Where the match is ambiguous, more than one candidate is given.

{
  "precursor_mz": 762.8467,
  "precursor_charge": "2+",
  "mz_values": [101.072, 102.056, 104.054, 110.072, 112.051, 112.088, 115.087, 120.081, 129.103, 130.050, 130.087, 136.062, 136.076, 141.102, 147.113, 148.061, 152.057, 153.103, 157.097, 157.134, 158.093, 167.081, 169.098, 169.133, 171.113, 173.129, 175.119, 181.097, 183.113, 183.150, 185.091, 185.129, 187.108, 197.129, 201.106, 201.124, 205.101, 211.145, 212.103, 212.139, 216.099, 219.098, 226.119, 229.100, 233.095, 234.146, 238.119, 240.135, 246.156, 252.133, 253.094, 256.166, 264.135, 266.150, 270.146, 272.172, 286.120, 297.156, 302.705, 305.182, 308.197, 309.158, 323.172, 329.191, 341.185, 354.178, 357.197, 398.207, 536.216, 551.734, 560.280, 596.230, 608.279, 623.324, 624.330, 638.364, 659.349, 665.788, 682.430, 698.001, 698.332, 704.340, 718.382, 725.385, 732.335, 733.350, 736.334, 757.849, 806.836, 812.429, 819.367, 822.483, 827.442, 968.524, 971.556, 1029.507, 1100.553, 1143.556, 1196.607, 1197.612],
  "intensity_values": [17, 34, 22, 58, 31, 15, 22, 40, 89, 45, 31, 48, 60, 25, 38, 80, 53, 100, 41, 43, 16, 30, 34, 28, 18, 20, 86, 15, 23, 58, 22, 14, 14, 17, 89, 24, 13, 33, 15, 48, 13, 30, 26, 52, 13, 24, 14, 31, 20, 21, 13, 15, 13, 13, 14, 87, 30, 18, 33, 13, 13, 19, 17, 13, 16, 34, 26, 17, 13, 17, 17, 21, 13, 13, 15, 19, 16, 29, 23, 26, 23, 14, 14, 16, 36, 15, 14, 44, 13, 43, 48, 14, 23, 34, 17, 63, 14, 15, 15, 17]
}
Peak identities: 102.056 immonium E, 104.054 immonium M, 112.088 immonium R-17, 158.093 y1-17, 175.119 y1, 246.156 y2, 398.207 b4-98, 732.335 y6, 819.367 y7, 1029.507 y9, 1143.556 y10
Peptide call: TS[Phospho]INPISPMEEAR - 70%; else T[Phospho]SINPISPMEEAR - 20%
Organism: Neurospora crassa

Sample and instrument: Source species: Neurospora crassa. Sample details: strain: FGSC 2489; genotype: wild type; medium: Vogel's salts, pre-grown on 2% sucrose; treatment: D-galacturonic acid + L-rhamnose; dose: 1 mM each; time: 2 minute; extract: IMAC phosphopeptide enrichment. Cleavage enzyme: trypsin. Instrument = Q Exactive.